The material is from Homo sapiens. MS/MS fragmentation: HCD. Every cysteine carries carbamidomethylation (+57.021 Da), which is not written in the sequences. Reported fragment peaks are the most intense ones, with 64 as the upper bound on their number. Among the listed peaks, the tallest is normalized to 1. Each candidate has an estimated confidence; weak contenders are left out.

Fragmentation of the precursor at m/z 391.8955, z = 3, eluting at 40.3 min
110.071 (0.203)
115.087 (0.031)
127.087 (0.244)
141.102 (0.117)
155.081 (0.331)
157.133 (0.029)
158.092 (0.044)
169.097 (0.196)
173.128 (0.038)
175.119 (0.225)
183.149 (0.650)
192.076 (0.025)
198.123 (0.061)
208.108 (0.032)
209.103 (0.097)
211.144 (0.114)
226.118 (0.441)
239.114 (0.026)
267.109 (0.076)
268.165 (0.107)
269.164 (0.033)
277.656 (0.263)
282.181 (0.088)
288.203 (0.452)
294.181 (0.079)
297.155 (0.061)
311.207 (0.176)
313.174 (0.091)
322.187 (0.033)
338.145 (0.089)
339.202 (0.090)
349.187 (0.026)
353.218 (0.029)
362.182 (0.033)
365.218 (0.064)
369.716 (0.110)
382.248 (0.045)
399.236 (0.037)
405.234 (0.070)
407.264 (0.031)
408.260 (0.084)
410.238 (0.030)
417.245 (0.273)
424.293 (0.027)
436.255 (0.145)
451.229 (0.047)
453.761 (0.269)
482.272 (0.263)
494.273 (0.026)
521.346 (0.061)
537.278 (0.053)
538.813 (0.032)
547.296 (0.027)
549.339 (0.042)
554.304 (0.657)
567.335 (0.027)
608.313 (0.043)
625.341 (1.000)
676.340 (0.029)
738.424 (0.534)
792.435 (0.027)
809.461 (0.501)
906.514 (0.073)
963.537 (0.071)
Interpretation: PLGPALAHELR 99%
Modifications: none
Calculated monoisotopic mass: 1172.6666 Da
Mass error: -1.6 ppm
Matched intensity: 91%
Source protein: Methanethiol oxidase (SELENBP1, Q13228)
Location: 450-460
Taxon: Homo sapiens
Measured neutral mass: 1172.665 Da
Residues the ladder does not order: none
Annotated peaks:
y1 +R 175.12
y2 +L 288.20
y3 +E 417.25
y4 +H 554.30
y4^2 277.66
y5 +A 625.34
y5^2 313.17
y6 +L 738.42
y6^2 369.72
y7 +A 809.46
y7^2 405.23
y8 +P 906.51
y8^2 453.76
y9 +G 963.54
y9^2 482.27
y10^2 +L 538.81
b2 +PL 211.14
b3 +G 268.17
b4 +P 365.22
b5 +A 436.26
b6 +L 549.34
y1-NH3 158.09
y3-H2O 399.24
y4-NH3 537.28
y5-NH3 608.31
y7-NH3 792.44
a2 183.15
a5 408.26
a6 521.35
internal GP-CO 127.09
internal PA-CO 141.10
internal GP 155.08
internal PA 169.10
internal AH 209.10
internal GPA 226.12
internal HE-CO 239.11
internal HE 267.11
internal PAL 282.18
internal LAH 322.19
internal AHE 338.15
internal LGPA 339.20
internal PALA 353.22
internal LAHE 451.23
imm(H) 110.07